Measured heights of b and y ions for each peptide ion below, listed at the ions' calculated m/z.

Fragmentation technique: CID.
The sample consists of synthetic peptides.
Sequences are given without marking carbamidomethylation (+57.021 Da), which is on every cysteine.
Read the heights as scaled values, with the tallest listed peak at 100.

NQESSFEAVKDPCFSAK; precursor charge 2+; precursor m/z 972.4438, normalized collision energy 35
305.182 (1%) = y3+
372.151 (3%) = b3+
452.250 (3%) = y4+
459.183 (2%) = b4+
526.266 (1%) = y9++
546.215 (1%) = b5+
612.281 (2%) = y5+
618.281 (2%) = b11++
626.306 (1%) = y11++
693.284 (2%) = b6+
699.840 (1%) = y12++
709.334 (100%) = y6+
743.356 (2%) = y13++
746.822 (1%) = b13++
786.872 (5%) = y14++
820.357 (2%) = b14++
822.326 (2%) = b7+
824.361 (20%) = y7+
851.393 (7%) = y15++
893.364 (5%) = b8+
899.391 (1%) = b16++
915.422 (3%) = y16++
952.456 (23%) = y8+
992.432 (6%) = b9+
1051.524 (10%) = y9+
1120.527 (3%) = b10+
1122.561 (14%) = y10+
1235.554 (66%) = b11+
1251.604 (8%) = y11+
1332.607 (1%) = b12+
1398.672 (4%) = y12+
1485.704 (3%) = y13+
1492.637 (1%) = b13+
1572.736 (3%) = y14+
1639.706 (2%) = b14+
1701.779 (1%) = y15+
1726.738 (1%) = b15+
1797.775 (1%) = b16+

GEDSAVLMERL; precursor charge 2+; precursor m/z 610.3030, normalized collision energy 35
187.071 (2%) = b2+
288.203 (10%) = y2+
302.098 (3%) = b3+
331.189 (1%) = y5++
389.130 (3%) = b4+
416.241 (1%) = y7++
417.246 (27%) = y3+
460.167 (17%) = b5+
517.271 (2%) = y9++
544.756 (100%) = b10++
548.286 (44%) = y4+
559.236 (28%) = b6+
581.792 (22%) = y10++
661.370 (55%) = y5+
672.320 (24%) = b7+
760.439 (36%) = y6+
803.360 (13%) = b8+
831.476 (7%) = y7+
918.508 (5%) = y8+
932.403 (9%) = b9+
1033.535 (5%) = y9+
1088.504 (6%) = b10+
1162.577 (1%) = y10+

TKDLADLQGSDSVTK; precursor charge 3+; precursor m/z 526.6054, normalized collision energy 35
147.113 (1%) = y1+
173.092 (1%) = b3++
174.118 (1%) = y3++
230.150 (5%) = b2+
248.160 (3%) = y2+
265.153 (1%) = b5++
275.148 (1%) = y5++
318.664 (1%) = y6++
322.666 (2%) = b6++
345.177 (2%) = b3+
347.174 (4%) = y7++
347.229 (4%) = y3+
379.208 (26%) = b7++
411.204 (21%) = y8++
434.261 (25%) = y4+
443.237 (77%) = b8++
458.261 (9%) = b4+
467.746 (12%) = y9++
471.748 (9%) = b9++
515.264 (21%) = b10++
525.259 (1%) = y10++
529.298 (1%) = b5+
549.288 (6%) = y5+
560.778 (8%) = y11++
572.778 (3%) = b11++
616.294 (2%) = b12++
617.320 (3%) = y12++
636.320 (12%) = y6+
644.325 (29%) = b6+
665.828 (6%) = b13++
674.833 (4%) = y13++
693.341 (100%) = y7+
716.352 (9%) = b14++
738.881 (1%) = y14++
757.409 (20%) = b7+
821.400 (14%) = y8+
885.468 (3%) = b8+
934.484 (1%) = y9+
942.489 (1%) = b9+
1029.521 (1%) = b10+
1049.511 (1%) = y10+
1120.548 (1%) = y11+
1233.632 (1%) = y12+

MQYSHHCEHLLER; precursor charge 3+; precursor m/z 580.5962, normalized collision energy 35
175.119 (2%) = y1+
209.126 (1%) = y3++
260.106 (7%) = b2+
304.162 (1%) = y2+
324.134 (1%) = b5++
334.198 (6%) = y5++
392.663 (1%) = b6++
398.719 (1%) = y6++
417.246 (5%) = y3+
423.170 (6%) = b3+
472.679 (5%) = b7++
478.735 (6%) = y7++
510.202 (2%) = b4+
530.330 (5%) = y4+
537.200 (9%) = b8++
547.264 (15%) = y8++
605.729 (3%) = b9++
615.793 (12%) = y9++
647.261 (2%) = b5+
659.309 (21%) = y10++
662.271 (4%) = b10++
667.389 (4%) = y5+
718.814 (1%) = b11++
740.841 (100%) = y11++
783.335 (8%) = b12++
784.320 (5%) = b6+
796.431 (13%) = y6+
804.870 (11%) = y12++
944.350 (2%) = b7+
956.462 (2%) = y7+
1073.393 (1%) = b8+
1093.521 (2%) = y8+

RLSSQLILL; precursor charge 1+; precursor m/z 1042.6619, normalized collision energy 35
357.224 (4%) = b3+
358.270 (2%) = y3+
444.257 (10%) = b4+
471.354 (1%) = y4+
572.315 (19%) = b5+
599.413 (1%) = y5+
685.399 (25%) = b6+
686.445 (3%) = y6+
773.477 (1%) = y7+
798.483 (47%) = b7+
886.561 (1%) = y8+
911.567 (100%) = b8+

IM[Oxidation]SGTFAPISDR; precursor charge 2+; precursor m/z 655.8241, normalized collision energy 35
261.127 (22%) = b2+
290.146 (2%) = y2+
329.680 (1%) = y6++
348.159 (6%) = b3+
377.178 (11%) = y3+
403.214 (1%) = y7++
405.180 (3%) = b4+
482.248 (1%) = y9++
490.262 (2%) = y4+
506.228 (5%) = b5+
525.764 (1%) = y10++
587.315 (86%) = y5+
599.282 (13%) = y11++
658.352 (1%) = y6+
724.333 (15%) = b7+
805.420 (37%) = y7+
821.386 (1%) = b8+
906.468 (14%) = y8+
934.470 (6%) = b9+
963.489 (18%) = y9+
1021.502 (1%) = b10+
1050.521 (100%) = y10+
1136.529 (3%) = b11+
1197.557 (1%) = y11+

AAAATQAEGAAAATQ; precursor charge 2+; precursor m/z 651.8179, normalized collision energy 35
214.119 (6%) = b3+
248.124 (43%) = y2+
285.156 (11%) = b4+
319.161 (31%) = y3+
386.203 (11%) = b5+
390.198 (39%) = y4+
461.235 (57%) = y5+
514.262 (36%) = b6+
532.273 (8%) = y6+
585.299 (31%) = b7+
589.294 (65%) = y7+
714.342 (64%) = b8+
718.337 (33%) = y8+
771.363 (24%) = b9+
789.374 (42%) = y9+
842.400 (84%) = b10+
913.437 (91%) = b11+
917.432 (17%) = y10+
984.474 (76%) = b12+
1018.480 (27%) = y11+
1055.512 (100%) = b13+
1089.517 (12%) = y12+
1156.559 (60%) = b14+
1160.554 (1%) = y13+
1231.591 (1%) = y14+

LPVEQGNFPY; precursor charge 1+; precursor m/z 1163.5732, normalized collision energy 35
426.202 (1%) = y3+
439.255 (2%) = b4+
540.245 (1%) = y4+
567.314 (12%) = b5+
597.267 (1%) = y5+
624.335 (5%) = b6+
725.325 (10%) = y6+
738.378 (23%) = b7+
854.368 (6%) = y7+
885.446 (100%) = b8+
953.436 (1%) = y8+
982.499 (6%) = b9+
1050.489 (4%) = y9+

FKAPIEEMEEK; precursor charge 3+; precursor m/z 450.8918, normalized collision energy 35
138.581 (1%) = y2++
138.589 (1%) = b2++
147.113 (7%) = y1+
174.108 (1%) = b3++
203.103 (1%) = y3++
222.634 (2%) = b4++
268.623 (7%) = y4++
276.155 (55%) = y2+
276.171 (55%) = b2+
279.176 (12%) = b5++
333.144 (12%) = y5++
343.697 (63%) = b6++
347.208 (8%) = b3+
397.665 (17%) = y6++
405.198 (30%) = y3+
408.219 (25%) = b7++
444.261 (56%) = b4+
454.207 (1%) = y7++
473.739 (11%) = b8++
502.734 (3%) = y8++
536.238 (63%) = y4+
538.252 (82%) = y9++
538.260 (82%) = b9++
557.345 (47%) = b5+
602.300 (31%) = y10++
602.781 (31%) = b10++
665.281 (100%) = y5+
686.387 (26%) = b6+
794.324 (62%) = y6+
815.430 (11%) = b7+
907.408 (1%) = y7+
946.470 (2%) = b8+
1004.461 (1%) = y8+
1075.498 (1%) = y9+
1075.513 (1%) = b9+

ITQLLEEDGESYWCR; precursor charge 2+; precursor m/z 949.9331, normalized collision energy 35
335.150 (17%) = y2+
343.198 (10%) = b3+
456.282 (19%) = b4+
479.198 (1%) = y7++
521.229 (67%) = y3+
569.366 (22%) = b5+
601.233 (1%) = y9++
665.754 (1%) = y10++
684.292 (53%) = y4+
698.408 (23%) = b6+
722.296 (1%) = y11++
771.324 (100%) = y5+
778.838 (2%) = y12++
827.451 (22%) = b7+
842.867 (27%) = y13++
893.391 (5%) = y14++
900.367 (19%) = y6+
942.478 (1%) = b8+
957.388 (47%) = y7+
999.499 (9%) = b9+
1072.415 (65%) = y8+
1128.542 (47%) = b10+
1201.458 (70%) = y9+
1215.574 (21%) = b11+
1330.500 (95%) = y10+
1378.637 (18%) = b12+
1443.584 (39%) = y11+
1556.669 (16%) = y12+
1564.717 (17%) = b13+
1684.727 (1%) = y13+
1724.747 (8%) = b14+
1785.775 (1%) = y14+

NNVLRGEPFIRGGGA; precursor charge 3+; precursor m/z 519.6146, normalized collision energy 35
147.076 (1%) = y2+
204.098 (1%) = y3+
209.114 (1%) = y5++
229.093 (13%) = b2+
261.119 (1%) = y4+
265.656 (1%) = y6++
299.177 (1%) = b5++
328.162 (19%) = b3+
339.190 (1%) = y7++
387.716 (100%) = y8++
392.209 (18%) = b7++
417.220 (4%) = y5+
440.735 (3%) = b8++
441.246 (3%) = b4+
514.270 (1%) = b9++
530.305 (11%) = y6+
558.799 (5%) = y11++
570.812 (3%) = b10++
597.347 (1%) = b5+
615.341 (60%) = y12++
648.862 (6%) = b11++
654.368 (1%) = b6+
664.875 (72%) = y13++
677.373 (10%) = y7+
705.884 (2%) = b13++
721.897 (6%) = y14++
734.394 (4%) = b14++
774.426 (31%) = y8+
783.411 (29%) = b7+
880.464 (1%) = b8+
903.468 (1%) = y9+
960.490 (1%) = y10+
1027.532 (1%) = b9+